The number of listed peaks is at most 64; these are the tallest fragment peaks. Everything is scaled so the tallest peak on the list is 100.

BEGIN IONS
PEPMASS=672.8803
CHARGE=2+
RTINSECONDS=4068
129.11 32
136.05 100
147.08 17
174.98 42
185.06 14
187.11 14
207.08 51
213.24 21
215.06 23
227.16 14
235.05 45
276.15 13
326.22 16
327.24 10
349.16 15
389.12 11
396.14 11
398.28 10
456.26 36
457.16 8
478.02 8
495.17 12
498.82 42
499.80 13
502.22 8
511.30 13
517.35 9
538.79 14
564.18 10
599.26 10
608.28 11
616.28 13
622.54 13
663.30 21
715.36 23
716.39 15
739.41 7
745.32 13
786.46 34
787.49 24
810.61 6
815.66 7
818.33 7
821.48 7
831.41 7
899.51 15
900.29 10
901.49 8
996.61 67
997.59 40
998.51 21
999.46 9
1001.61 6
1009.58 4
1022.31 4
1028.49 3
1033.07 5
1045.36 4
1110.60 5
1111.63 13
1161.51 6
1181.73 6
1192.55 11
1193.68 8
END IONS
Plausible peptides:
* YANPLAVNILEK (prob. 99%)
Mods: none; Elemental formula: C62H101N15O18; Theoretical neutral mass: 1343.7449 Da; Mass error: +0.9 ppm; Explained intensity: 40%; Bond coverage: 10 of 11; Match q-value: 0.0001; Measured neutral mass: 1343.746 Da
Annotation: 129.11 -> y1-H2O; 147.08 -> y1; 207.08 -> a2; 235.05 -> b2; 276.15 -> y2; 349.16 -> b3; 389.12 -> y3; 498.82 -> y9(2+); 502.22 -> y4; 599.26 -> y5-NH3; 616.28 -> y5; 715.36 -> y6; 786.46 -> y7; 899.51 -> y8; 996.61 -> y9; 997.59 -> y9+i; 1110.60 -> y10

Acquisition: organism=Xenopus laevis. Sample details: material: egg extract; extract: biotinylated H3.3 N-terminal tail peptide pull-down, streptavidin beads. Enzyme used for proteolysis: trypsin. Acquired on Orbitrap Fusion with HCD. The fragment scans are low resolution (about ±0.5 m/z).